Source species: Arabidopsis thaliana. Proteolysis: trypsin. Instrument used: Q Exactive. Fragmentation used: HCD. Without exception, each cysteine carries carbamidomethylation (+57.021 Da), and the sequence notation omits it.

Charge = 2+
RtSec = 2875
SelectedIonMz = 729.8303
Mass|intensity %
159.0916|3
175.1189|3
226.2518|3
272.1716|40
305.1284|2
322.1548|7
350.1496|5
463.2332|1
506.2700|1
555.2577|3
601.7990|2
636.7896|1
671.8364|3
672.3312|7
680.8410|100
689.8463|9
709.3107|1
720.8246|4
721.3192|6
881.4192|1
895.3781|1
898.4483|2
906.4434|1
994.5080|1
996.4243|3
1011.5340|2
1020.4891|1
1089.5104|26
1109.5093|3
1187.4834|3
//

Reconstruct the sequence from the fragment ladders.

A neutral mass of 1457.646 Da follows from the precursor at m/z 729.8303 with charge 2+.

y series | from C-terminus | start H2O + H+ (19.018):
y1 175.1189: +156.1011 = R
y2 272.1716: +97.0527 = P
y? 709.3107: +437.1391 = a gap, left open
y? 895.3781: +186.0674 = a gap that may be W, or A + D, or E + G (this step gives no order)
y? 996.4243: +101.0462 = T
y? 1109.5093: +113.0850 = L/I
Intact peptide (MH+) less the final y ion: 349.14 = a gap that may be W + Y (this step gives no order)

b-ion series, N-terminus onward, starting at 1.007 (a proton):
b2 350.1496: +349.1423 = a gap that may be W + Y (this step gives no order)
b3 463.2332: +113.0836 = L/I
b? 906.4434: +443.2102 = a gap, left open
b? 1020.4891: +114.0457 = N
b? 1187.4834: +166.9943 = S(+79.97)
Whole peptide (MH+, less water) minus the last b ion: 253.16 = a gap that may be P + R (this step gives no order)

From b 906.4434, y 709.3107 and the neutral mass: 156.09 = R

Putting the steps together: [gap 349.1423]LT[gap 186.0674]RNS(ph)PR. This is not a full sequence. Leu and Ile weigh the same, so both are written L.

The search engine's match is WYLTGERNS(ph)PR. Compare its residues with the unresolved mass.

Gap 349.1423 -> WY (349.143)
Gap 186.0674 -> GE (186.064)
Whole peptide: calculated 1457.645 Da, measured 1457.646.

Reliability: high
Assigned peaks: precursor-98^2 = 680.8410 | y(2) = 272.1716 | b(9)-98 = 1089.5104 | a(2) = 322.1548 | precursor-17^2 = 721.3192 | b(2) = 350.1496 | precursor-18^2 = 720.8246 | b(9) = 1187.4834 | immonium W = 159.0916 | y(9) = 1109.5093 | y(1) = 175.1189 | y(8) = 996.4243 | y(9)^2 = 555.2577 | y(9)-98 = 1011.5340 | y(8)-98 = 898.4483 | y(7) = 895.3781 | y(9)-98^2 = 506.2700 | y(10)^2 = 636.7896 | b(7) = 906.4434 | y(5) = 709.3107 | b(3) = 463.2332 | b(8) = 1020.4891